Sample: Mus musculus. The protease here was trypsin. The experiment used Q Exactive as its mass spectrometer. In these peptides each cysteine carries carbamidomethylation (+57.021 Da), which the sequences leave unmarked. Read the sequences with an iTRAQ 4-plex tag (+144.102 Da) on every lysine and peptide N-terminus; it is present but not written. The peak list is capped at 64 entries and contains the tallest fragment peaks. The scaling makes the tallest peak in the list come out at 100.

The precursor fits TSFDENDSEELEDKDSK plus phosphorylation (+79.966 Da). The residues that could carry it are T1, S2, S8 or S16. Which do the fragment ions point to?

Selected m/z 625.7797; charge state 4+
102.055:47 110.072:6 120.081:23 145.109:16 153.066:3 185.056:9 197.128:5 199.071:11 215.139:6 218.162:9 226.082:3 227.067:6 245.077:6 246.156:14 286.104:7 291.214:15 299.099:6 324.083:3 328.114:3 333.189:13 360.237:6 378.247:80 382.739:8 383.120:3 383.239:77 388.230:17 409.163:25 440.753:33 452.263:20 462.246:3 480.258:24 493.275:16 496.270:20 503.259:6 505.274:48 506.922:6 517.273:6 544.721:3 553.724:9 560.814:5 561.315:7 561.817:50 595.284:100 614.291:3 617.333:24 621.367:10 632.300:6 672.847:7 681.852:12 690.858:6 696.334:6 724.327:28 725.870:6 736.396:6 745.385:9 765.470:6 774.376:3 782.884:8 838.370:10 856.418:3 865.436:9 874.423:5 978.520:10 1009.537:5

Ion(s) b(3) at 480.258, b(4) at 595.284 and b(5) at 724.327: match for S8, no match for S2. Modification at S8 explains b(3) at 480.258, b(4) at 595.284 and b(5) at 724.327; modification at T1 does not. y(2) at 378.247, y(4)^2 at 383.239 and y(7)^2 at 561.817 can be explained by S8 but not by S16. The site is S8: TSFDENDS(ph)EELEDKDSK.

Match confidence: confident, 99%
Explained peaks:
102.055: immonium E
120.081: immonium F
145.109: cleaved tag
218.162: a(1)
227.067: internal DE-18
245.077: internal DE
246.156: b(1)
291.214: y(1)
333.189: b(2)
360.237: y(2)-18
378.247: y(2)
383.239: y(4)^2
388.230: internal DK
440.753: y(5)^2
452.263: a(3)
462.246: b(3)-18
480.258: b(3)
493.275: y(3)
496.270: y(6)-18^2
503.259: internal DKD
505.274: y(6)^2
517.273: internal EDK
561.817: y(7)^2
595.284: b(4)
617.333: y(8)-18^2
632.300: internal EDKD
681.852: y(9)-18^2
690.858: y(9)^2
696.334: a(5)
724.327: b(5)
765.470: y(4)
782.884: y(11)-98^2
838.370: b(6)
1009.537: y(6)